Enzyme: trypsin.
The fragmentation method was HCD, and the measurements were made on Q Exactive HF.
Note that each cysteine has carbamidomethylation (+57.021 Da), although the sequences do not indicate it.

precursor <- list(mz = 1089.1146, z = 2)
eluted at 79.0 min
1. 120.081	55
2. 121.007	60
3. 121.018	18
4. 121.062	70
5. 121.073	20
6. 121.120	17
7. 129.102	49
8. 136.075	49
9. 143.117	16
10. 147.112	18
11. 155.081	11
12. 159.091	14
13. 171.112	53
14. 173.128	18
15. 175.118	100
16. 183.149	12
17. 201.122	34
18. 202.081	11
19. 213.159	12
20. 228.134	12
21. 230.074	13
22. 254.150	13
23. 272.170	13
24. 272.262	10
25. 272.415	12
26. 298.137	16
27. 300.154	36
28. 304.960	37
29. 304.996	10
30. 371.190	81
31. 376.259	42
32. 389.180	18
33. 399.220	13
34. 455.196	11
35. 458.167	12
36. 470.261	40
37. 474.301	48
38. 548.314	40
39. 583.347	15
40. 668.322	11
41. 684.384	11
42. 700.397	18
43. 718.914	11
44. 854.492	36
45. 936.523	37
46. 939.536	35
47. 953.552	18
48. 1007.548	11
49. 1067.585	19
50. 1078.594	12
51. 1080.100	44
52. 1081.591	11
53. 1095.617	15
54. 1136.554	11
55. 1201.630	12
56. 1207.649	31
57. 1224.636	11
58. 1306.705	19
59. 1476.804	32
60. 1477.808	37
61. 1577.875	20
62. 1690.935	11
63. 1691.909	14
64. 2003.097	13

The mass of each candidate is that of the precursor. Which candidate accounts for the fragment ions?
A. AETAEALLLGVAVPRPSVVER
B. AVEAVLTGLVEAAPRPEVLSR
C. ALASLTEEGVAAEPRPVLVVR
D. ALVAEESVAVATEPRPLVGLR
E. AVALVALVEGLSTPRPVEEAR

B (AVEAVLTGLVEAAPRPEVLSR). Matched b and y fragment ions: 3 for A, 17 for B, 3 for C, 2 for D and 3 for E.

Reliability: confident, 99%
What each peak is:
175.118,y1
474.301,y4
700.397,y6
1095.617,y10
548.314,y10(2+)
718.914,y13(2+)
939.536,y18(2+)
171.112,b2
300.154,b3
371.190,b4
470.261,b5
583.347,b6
684.384,b7
854.492,b9
953.552,b10
1477.808,b15
2003.097,b20
936.523,y8-NH3
1007.548,y9-NH3
1078.594,y10-NH3
1207.649,y11-NH3
1306.705,y12-NH3
1476.804,y14-NH3
1577.875,y15-NH3
1690.935,y16-NH3
143.117,a2
1080.100,precursor-H2O(2+)
173.128,int. LS-CO
201.122,int. LS
213.159,int. VL
399.220,int. VEAV